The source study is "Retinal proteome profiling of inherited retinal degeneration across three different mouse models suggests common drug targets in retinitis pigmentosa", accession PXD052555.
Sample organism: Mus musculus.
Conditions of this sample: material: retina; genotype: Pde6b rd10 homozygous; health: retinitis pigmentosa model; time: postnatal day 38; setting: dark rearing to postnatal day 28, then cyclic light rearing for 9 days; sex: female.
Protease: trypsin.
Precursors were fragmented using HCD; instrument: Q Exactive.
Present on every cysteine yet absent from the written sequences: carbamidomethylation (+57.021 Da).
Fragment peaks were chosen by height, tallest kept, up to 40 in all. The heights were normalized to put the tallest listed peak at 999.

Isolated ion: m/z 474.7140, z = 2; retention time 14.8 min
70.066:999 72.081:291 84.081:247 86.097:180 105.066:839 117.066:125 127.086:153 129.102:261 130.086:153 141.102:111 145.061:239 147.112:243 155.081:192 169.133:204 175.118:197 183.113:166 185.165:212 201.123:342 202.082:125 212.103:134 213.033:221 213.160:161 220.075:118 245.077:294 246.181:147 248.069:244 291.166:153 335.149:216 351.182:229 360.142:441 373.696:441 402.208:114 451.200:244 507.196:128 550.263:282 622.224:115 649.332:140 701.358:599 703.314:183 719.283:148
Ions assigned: none
Candidate sequences: unassigned
Neutral mass: 947.413 Da